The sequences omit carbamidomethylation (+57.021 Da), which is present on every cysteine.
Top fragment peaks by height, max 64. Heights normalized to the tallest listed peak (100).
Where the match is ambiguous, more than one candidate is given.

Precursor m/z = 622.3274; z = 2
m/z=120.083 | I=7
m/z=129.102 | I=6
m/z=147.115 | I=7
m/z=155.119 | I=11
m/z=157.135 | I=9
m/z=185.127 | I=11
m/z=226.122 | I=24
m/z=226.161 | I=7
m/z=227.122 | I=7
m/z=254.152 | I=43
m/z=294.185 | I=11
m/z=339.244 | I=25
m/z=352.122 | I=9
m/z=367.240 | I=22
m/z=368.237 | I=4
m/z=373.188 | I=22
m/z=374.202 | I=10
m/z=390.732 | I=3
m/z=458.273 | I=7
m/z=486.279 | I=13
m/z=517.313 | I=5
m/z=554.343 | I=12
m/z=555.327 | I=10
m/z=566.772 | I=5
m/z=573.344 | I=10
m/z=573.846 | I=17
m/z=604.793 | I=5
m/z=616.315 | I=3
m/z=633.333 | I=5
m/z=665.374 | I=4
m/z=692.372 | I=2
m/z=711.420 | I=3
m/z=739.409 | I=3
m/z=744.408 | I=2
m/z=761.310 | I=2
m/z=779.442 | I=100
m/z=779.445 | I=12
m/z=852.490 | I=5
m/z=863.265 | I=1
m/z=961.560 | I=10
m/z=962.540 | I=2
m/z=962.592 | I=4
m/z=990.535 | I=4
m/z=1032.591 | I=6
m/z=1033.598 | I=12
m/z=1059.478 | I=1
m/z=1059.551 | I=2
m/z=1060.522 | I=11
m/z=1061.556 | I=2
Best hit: IAS[Phospho]IPQFLFK, low or IAS[Phospho]LPQFLFK, low
These differ only by I and L, which have the same mass.
Matched peaks, taking the likeliest candidate: 147.115 is y1; 294.185 is y2; 554.343 is y4; 779.445 is y6; 1059.551 is y8; 185.127 is b2; 352.122 is b3; 129.102 is y1-H2O; 665.374 is y5-NH3; 961.560 is y8-H3PO4; 1032.591 is y9-H3PO4; 254.152 is b3-H3PO4; 367.240 is b4-H3PO4; 739.409 is b7-H3PO4; 852.490 is b8-H3PO4; 157.135 is a2; 573.344 is precursor-H3PO4++; 373.188 is internal PQF; 120.083 is imm(F)

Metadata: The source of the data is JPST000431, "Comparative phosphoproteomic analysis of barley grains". Recorded for this sample: organism: Hordeum vulgare; material: seed embryo; extract: phosphopeptide enrichment (HAMMOC). Enzyme used for proteolysis: trypsin. Data acquired on TripleTOF 5600.